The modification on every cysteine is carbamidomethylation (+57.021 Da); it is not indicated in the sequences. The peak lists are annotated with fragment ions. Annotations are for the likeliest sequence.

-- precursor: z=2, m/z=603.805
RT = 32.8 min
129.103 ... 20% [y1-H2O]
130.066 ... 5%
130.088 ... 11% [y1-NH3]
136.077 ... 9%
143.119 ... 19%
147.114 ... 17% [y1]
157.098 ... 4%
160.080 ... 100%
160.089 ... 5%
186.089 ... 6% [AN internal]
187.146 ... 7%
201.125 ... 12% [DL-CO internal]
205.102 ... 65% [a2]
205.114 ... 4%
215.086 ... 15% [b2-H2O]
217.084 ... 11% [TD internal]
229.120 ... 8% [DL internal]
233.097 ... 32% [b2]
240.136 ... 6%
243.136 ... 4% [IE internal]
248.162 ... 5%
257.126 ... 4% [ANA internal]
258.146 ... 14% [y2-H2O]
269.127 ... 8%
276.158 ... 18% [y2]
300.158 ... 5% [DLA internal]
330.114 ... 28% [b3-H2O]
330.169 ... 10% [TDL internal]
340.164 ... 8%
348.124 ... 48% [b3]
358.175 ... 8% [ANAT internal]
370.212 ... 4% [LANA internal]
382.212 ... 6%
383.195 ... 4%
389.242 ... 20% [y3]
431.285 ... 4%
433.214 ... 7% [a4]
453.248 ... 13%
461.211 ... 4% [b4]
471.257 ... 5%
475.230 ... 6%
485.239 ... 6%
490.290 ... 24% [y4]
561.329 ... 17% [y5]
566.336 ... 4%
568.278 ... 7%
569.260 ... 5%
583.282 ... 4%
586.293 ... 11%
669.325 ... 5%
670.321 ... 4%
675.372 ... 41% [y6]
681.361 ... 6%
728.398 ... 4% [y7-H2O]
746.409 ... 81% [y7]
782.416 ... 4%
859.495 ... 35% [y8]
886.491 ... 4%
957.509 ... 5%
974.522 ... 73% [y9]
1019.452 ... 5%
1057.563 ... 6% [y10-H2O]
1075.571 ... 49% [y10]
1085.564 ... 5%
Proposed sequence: MTDLANATIEK
Estimated confidence: 99%
PTMs: none
Intensity explained: 71%
Backbone bonds with an ion: 10 of 10
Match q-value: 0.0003

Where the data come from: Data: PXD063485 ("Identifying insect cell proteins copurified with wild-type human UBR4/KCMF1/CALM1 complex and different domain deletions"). The sample comes from Trichoplusia ni. Conditions of this sample: strain: High Five cells; material: purified recombinant human UBR4/KCMF1/CALM1 complex with copurified insect proteins; extract: HisTrap affinity and size-exclusion purification. Digestion enzyme: trypsin. Instrument: Orbitrap Exploris 480 (fragmentation by HCD).